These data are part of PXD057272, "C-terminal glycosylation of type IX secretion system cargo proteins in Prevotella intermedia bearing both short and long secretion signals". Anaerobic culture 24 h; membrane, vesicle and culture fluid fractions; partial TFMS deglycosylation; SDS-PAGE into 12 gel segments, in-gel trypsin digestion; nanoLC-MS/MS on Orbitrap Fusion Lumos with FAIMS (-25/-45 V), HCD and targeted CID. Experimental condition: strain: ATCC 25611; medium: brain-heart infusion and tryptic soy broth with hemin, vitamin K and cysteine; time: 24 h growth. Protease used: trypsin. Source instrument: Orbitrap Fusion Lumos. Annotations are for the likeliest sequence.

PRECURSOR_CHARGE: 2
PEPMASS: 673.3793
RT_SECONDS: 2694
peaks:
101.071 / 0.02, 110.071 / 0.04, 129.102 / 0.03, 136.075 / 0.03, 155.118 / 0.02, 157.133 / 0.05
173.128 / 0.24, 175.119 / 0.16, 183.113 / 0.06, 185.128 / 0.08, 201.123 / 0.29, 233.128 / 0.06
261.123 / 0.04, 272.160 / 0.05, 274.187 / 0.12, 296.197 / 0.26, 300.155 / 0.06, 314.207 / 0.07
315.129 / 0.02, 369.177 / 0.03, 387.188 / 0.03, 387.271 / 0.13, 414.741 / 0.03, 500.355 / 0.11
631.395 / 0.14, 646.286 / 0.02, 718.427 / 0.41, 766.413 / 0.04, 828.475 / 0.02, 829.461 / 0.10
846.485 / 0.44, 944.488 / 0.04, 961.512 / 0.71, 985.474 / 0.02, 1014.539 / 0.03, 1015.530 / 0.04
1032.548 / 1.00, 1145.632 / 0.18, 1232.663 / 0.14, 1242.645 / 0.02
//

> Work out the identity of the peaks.
  1032.548 y9
  961.512 y8
  846.485 y7
  718.427 y6
  201.123 b2
  296.197 b3-18
  173.128 a2
  1145.632 y10
  175.119 y1
  631.395 y5
  1232.663 y11
  387.271 y3
  274.187 y2
  500.355 y4
  829.461 y7-17
  185.128 int IA
  314.207 b3
  300.155 int IAD
  183.113 b2-18
  157.133 int IA-28
  272.160 int SIA
  944.488 y8-17
  1015.530 y9-17
  387.188 int SIAD
  1014.539 y9-18
  414.741 y7-18^2
  315.129 int ADQ
  101.071 immonium Q
  828.475 y7-18

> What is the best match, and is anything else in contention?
{"LSIADQSMLIVR": "99%"}

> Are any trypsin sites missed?
No.

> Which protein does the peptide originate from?
Alpha-2-macroglobulin domain-containing protein (PI172_0836, A0AAD1BH40), residues 1246 to 1257 (not unique: other genes encoding it, 6).